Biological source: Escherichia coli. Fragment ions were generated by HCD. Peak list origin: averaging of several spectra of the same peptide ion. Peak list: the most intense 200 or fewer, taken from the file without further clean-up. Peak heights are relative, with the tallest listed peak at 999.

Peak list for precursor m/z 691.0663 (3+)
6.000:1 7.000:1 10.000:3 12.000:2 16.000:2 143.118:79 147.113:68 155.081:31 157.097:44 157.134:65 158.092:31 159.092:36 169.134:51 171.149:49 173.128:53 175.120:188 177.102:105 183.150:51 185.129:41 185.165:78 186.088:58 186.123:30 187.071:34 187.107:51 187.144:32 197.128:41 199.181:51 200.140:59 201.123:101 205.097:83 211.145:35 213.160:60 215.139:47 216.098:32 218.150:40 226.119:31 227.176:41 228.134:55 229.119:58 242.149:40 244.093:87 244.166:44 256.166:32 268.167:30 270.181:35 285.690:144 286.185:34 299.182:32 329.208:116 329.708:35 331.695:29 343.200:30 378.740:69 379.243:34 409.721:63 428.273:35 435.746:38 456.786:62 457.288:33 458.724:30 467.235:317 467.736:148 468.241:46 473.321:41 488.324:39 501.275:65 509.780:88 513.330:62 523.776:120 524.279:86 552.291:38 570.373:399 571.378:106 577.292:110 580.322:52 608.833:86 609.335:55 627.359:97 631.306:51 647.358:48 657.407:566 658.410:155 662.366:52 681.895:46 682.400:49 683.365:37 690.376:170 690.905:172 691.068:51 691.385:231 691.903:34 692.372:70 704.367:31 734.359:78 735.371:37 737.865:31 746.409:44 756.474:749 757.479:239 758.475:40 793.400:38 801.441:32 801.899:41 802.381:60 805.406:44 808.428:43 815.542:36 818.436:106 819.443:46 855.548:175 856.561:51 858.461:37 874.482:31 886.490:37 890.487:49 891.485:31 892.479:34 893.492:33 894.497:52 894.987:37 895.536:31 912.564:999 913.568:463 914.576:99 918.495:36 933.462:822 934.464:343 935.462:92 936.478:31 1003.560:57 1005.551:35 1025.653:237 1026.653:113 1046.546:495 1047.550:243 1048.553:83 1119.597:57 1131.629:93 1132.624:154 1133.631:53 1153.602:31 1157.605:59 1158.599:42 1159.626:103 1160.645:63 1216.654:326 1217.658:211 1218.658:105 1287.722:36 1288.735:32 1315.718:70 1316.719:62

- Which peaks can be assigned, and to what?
  175.120: y1, 473.321: y4, 570.373: y5, 285.690: y5++, 657.407: y6, 329.208: y6++, 756.474: y7, 378.740: y7++, 855.548: y8, 428.273: y8++, 912.564: y9, 456.786: y9++, 1025.653: y10, 513.330: y10++, 299.182: b3, 577.292: b5, 818.436: b7, 409.721: b7++, 933.462: b8, 467.235: b8++, 1046.546: b9, 523.776: b9++, 1159.626: b10, 580.322: b10++, 1216.654: b11, 608.833: b11++, 1315.718: b12, 158.092: y1-NH3, 286.185: y2-NH3, 200.140: y3-NH3++, 895.536: y9-NH3, 682.400: y13-H2O++, 458.724: b8-NH3++, 1131.629: a10, 1287.722: a12, 691.068: precursor+++, 155.081: PG internal, 157.097: GV internal, 187.107: VS internal, 199.181: LL-CO internal, 201.123: DL-CO internal, 216.098: QD-CO internal, 227.176: LL internal, 229.119: DL internal, 242.149: LQ internal, 244.093: QD internal, 256.166: GVV internal, 268.167: PGL internal, 270.181: LGV internal, 343.200: GVVS internal, 329.708: y6++ iso1, 379.243: y7++ iso1, 457.288: y9++ iso1, 467.736: b8++ iso1, 468.241: b8++ iso2, 524.279: b9++ iso1, 571.378: y5 iso1, 609.335: b11++ iso1, 658.410: y6 iso1, 757.479: y7 iso1, 758.475: y7 iso2, 819.443: b7 iso1, 856.561: y8 iso1, 913.568: y9 iso1, 914.576: y9 iso2, 934.464: b8 iso1, 935.462: b8 iso2, 936.478: b8 iso3, 1026.653: y10 iso1, 1047.550: b9 iso1, 1048.553: b9 iso2, 1160.645: b10 iso1, 1217.658: b11 iso1, 1218.658: b11 iso2, 1288.735: a12 iso1, 1316.719: b12 iso1

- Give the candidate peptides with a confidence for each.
  1. AARFMLQDLLGVVSPGLKR (99%)

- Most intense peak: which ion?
  m/z: 912.564 | Ion: y9 | Description: the last 9 residues (GVVSPGLKR), charge 1+

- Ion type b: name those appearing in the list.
  b3, b5, b7, b8, b9, b10, b11 and b12.